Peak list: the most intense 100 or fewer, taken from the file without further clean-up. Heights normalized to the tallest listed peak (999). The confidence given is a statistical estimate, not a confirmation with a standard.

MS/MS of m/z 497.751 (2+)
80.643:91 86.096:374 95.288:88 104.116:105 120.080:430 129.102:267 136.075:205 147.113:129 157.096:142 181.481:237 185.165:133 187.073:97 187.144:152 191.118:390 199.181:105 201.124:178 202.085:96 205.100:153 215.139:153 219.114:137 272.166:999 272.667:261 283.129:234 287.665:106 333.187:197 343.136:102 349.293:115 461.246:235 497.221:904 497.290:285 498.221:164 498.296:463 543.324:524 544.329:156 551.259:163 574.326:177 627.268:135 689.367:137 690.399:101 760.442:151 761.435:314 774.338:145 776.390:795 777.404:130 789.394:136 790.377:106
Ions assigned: 86.096 immonium L/I, 120.080 immonium F, 191.118 a2, 219.114 b2, 287.665 y5++, 333.187 y3, 461.246 y4, 574.326 y5, 689.367 y6, 776.390 y7
Hits:
1. AFSDIQTGR, probability 0.99
Modifications: none; Elemental formula: C42H67N13O15; Cleavages seen: 5 of 8; Protein: Pre-mRNA-processing factor 19 (PRPF19, Q9UMS4); Residues: 331-339; Neutral mass: 993.487 Da; Stretches of unproven order: A1-F2, T7-R9

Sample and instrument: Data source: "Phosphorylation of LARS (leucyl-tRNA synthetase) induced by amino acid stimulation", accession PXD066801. Sample species: Homo sapiens. Sample details: strain: HEK293T; material: cells; genotype: overexpression of FLAG-tagged LARS; extract: anti-FLAG affinity purification, in-gel digest of LARS band. Digestion was done with trypsin. MS used: Orbitrap Eclipse.